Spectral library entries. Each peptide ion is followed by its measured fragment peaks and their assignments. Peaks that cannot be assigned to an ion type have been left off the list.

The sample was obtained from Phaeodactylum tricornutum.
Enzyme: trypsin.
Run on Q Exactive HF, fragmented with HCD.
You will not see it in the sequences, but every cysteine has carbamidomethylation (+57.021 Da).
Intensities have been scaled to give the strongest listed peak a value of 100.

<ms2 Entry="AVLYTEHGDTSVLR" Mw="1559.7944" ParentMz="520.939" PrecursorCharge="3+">
<mz_values>110.072 112.087 136.076 143.118 158.092 171.113 175.119 195.087 249.160 277.155 288.202 442.731 575.349 630.296 747.396 884.462 1013.515</mz_values>
<intensity_values>56 7 67 100 9 26 49 6 13 7 10 56 13 9 61 24 9</intensity_values>
<assignment>"imm. H" "imm. R-NH3" "imm. Y" "a(2)" "y(1)-NH3" "b(2)" "y(1)" "int(HG)" "int(LY-CO)" "int(LY)" "y(2)" "y(8)(2+)" "y(5)" "y(11)-H2O(2+)" "y(7)" "y(8)" "y(9)"</assignment>
</ms2>
Estimated confidence: 99%

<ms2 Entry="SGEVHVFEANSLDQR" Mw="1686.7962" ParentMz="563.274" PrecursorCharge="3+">
<mz_values>102.056 110.072 112.087 117.066 120.081 145.061 158.093 173.129 175.119 183.076 201.087 201.123 209.140 237.136 286.151 303.178 418.205 423.199 482.234 510.228 531.289 609.298 618.320 715.330 732.364 756.363 885.408</mz_values>
<intensity_values>25 28 8 8 85 14 8 10 57 4 10 12 9 17 12 100 24 9 9 19 18 27 25 5 10 11 9</intensity_values>
<assignment>"imm. E" "imm. H" "imm. R-NH3" "a(2)" "imm. F" "b(2)" "y(1)-NH3" "int(SL-CO)" "y(1)" "int(EA-H2O)" "int(EA)" "int(SL)" "int(VH-CO)" "int(VH)" "y(2)-NH3" "y(2)" "y(3)" "int(GEVH)" "a(5)" "b(5)" "y(4)" "b(6)" "y(5)" "y(6)-NH3" "y(6)" "b(7)" "b(8)"</assignment>
</ms2>
Estimated confidence: 99%